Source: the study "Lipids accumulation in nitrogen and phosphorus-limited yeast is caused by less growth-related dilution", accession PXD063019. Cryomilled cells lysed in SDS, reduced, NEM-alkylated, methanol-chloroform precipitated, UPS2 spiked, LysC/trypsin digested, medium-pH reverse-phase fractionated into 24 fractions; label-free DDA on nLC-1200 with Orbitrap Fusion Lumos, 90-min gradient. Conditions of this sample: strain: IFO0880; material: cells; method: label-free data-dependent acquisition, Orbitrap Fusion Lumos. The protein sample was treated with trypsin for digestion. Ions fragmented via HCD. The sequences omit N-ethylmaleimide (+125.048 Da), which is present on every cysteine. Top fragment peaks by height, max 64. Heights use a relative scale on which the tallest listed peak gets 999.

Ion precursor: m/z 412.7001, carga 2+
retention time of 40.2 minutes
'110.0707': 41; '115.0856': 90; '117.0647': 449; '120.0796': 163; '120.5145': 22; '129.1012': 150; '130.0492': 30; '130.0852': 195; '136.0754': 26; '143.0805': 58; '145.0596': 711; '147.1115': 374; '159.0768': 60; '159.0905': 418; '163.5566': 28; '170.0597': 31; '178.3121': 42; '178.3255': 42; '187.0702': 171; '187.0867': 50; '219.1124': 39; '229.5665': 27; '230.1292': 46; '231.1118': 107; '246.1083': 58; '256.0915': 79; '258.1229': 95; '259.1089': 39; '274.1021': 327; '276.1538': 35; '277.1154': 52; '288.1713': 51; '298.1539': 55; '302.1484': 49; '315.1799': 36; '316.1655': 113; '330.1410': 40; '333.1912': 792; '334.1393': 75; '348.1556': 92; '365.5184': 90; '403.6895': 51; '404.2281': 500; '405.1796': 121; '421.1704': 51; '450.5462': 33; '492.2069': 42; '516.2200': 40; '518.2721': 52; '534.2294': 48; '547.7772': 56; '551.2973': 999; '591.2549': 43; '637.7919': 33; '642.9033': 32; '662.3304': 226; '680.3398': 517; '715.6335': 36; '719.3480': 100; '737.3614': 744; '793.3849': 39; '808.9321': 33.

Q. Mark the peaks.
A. 147.1115 [y1 +K]; 333.1912 [y2 +W]; 404.2281 [y3 +A]; 551.2973 [y4 +F]; 276.1538 [y4^2]; 680.3398 [y5 +E]; 737.3614 [y6 +G]; 145.0596 [b2 +SG]; 274.1021 [b3 +E]; 421.1704 [b4 +F]; 492.2069 [b5 +A]; 129.1012 [y1-H2O]; 130.0852 [y1-NH3]; 315.1799 [y2-H2O]; 316.1655 [y2-NH3]; 662.3304 [y5-H2O]; 719.3480 [y6-H2O]; 256.0915 [b3-H2O]; 117.0647 [a2]; 246.1083 [a3]; 403.6895 [precursor-H2O^2]; 159.0768 [internal-GE-CO]; 187.0702 [internal-GE]; 219.1124 [internal-FA]; 230.1292 [internal-AW-CO]; 258.1229 [internal-AW]; 259.1089 [internal-EF-H2O]; 277.1154 [internal-EF]; 330.1410 [internal-EFA-H2O]; 334.1393 [internal-GEF]; 348.1556 [internal-EFA]; 534.2294 [internal-EFAW]; 120.0796 [immonium F]; 159.0905 [immonium W]

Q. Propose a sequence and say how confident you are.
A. SGEFAWK - firm, 99%

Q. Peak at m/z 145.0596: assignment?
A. The annotation at m/z 145.0596 is b2, which stands for the first 2 residues (SG), charge 1+.